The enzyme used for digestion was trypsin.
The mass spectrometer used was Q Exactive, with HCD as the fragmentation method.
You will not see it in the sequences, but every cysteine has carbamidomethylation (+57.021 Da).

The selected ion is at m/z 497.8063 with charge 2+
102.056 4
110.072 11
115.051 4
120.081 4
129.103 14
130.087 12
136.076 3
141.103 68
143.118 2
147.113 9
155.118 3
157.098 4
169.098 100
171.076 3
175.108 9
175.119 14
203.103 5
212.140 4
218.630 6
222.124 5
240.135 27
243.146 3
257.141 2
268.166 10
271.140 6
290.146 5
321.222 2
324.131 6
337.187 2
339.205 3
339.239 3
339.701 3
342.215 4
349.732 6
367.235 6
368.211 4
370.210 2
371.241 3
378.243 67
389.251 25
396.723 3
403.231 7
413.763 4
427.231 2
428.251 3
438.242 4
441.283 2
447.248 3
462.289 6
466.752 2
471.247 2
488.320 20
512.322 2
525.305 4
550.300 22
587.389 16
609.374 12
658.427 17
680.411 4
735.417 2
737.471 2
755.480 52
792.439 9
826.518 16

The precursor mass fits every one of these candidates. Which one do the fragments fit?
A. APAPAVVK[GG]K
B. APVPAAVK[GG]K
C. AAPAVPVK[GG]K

Selected: A, APAPAVVK[GG]K.

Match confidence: 0.99
Peak labels: y1-H2O at 129.103, y1-NH3 at 130.087, a2 at 141.103, y1 at 147.113, b2 at 169.098, a3 at 212.140, b3-H2O at 222.124, b3 at 240.135, PAV internal at 268.166, b4 at 337.187, APAV internal at 339.205, VK[GG] internal at 342.215, PAVV internal at 367.235, y2-H2O at 371.241, y6++ at 378.243, y2 at 389.251, y7++ at 413.763, VVK[GG] internal at 441.283, y8++ at 462.289, y3 at 488.320, AVVK[GG] internal at 512.322, y4 at 587.389, PAVVK[GG] internal at 609.374, y5 at 658.427, y6 at 755.480, y7 at 826.518